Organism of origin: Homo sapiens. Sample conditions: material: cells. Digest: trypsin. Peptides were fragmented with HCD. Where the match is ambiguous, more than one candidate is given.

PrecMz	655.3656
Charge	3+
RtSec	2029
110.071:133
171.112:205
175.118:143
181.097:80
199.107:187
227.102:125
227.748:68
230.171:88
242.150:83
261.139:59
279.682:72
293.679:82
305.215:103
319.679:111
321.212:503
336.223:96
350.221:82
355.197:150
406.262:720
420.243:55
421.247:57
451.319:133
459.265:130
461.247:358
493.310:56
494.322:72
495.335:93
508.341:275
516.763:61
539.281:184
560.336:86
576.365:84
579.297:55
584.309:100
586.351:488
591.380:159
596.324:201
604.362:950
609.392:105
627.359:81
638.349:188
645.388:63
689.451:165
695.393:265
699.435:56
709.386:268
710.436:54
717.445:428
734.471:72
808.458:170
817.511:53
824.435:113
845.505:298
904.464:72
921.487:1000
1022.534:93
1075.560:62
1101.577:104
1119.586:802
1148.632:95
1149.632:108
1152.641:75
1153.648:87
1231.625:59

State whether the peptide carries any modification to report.
Modified: yes (a TMTpro tag on the N-terminus).

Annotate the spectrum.
y1 +R	175.118
y4 +NGL	459.265
y5 +H	596.324
y6 +V	695.393
y7 +E	824.435
y8 +P	921.487
y8 2+	461.247
y9 +T	1022.534
y10 +P	1119.586
b1 +(+304.21)-T	406.262
b3 +PT	604.362
b4 +L	717.445
b5 +Q	845.505
y5-NH3	579.297
y8-NH3	904.464
y10-H2O	1101.577
b3-H2O	586.351
b4-H2O	699.435
a3	576.365
a4	689.451
a5	817.511
internal GL	171.112
internal PT-H2O	181.097
internal PT	199.107
internal PE	227.102
internal LQ	242.150
immonium H	110.071
tag ion	305.215

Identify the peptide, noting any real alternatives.
(+304.21)-TPTLQPTPEVHNGLR
Conf.: 99%
Likely interfering peptide: (+304.21)-SM(+15.99)VAVMDSDTTGK(+304.21) (3+), giving y1 451.319, y2 508.341, b2 539.281, b3 638.349, b4 709.386, y4 710.436, b5 808.458